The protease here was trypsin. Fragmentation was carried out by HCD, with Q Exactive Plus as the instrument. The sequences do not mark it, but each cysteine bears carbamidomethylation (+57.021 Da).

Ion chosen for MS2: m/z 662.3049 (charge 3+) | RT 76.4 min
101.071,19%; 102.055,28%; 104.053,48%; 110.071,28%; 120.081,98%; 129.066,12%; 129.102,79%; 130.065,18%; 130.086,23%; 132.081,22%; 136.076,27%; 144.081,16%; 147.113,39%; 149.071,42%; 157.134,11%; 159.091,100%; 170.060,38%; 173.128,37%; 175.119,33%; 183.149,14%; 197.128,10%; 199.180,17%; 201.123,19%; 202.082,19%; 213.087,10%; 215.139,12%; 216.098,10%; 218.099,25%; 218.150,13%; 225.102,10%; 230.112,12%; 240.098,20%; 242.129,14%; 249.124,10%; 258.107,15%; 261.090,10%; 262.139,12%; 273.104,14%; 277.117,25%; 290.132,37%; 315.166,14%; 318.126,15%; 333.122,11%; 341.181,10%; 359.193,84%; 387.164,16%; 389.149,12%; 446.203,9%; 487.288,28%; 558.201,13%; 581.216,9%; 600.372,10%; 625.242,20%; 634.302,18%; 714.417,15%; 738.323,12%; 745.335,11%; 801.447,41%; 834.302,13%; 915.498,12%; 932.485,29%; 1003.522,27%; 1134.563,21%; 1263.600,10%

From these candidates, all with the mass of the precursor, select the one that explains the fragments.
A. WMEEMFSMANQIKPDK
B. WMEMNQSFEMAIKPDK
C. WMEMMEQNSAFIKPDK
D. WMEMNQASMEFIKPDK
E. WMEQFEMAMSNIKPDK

E, that is, WMEQFEMAMSNIKPDK. Matched fragment ions of the b and y series: 6 for A, 6 for B, 6 for C, 6 for D and 12 for E.

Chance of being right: 99%
Peak labels: Imm-Q (101.071) | Imm-E (102.055) | Imm-M (104.053) | Imm-F (120.081) | y1-H2O (129.102) | y1-NH3 (130.086) | y1 (147.113) | Imm-W (159.091) | internal SN (202.082) | internal PD (213.087) | internal EQ-CO (230.112) | internal EQ-H2O (240.098) | internal FE-CO (249.124) | internal EQ (258.107) | internal ME (261.090) | y2 (262.139) | internal FE (277.117) | a2 (290.132) | internal SNI (315.166) | b2 (318.126) | internal MSN (333.122) | y3-H2O (341.181) | y3 (359.193) | internal MEQ (389.149) | internal MSNI (446.203) | y4 (487.288) | b4-NH3 (558.201) | y5 (600.372) | y6 (714.417) | y7 (801.447) | y8 (932.485) | y9 (1003.522) | y10 (1134.563) | y11 (1263.600)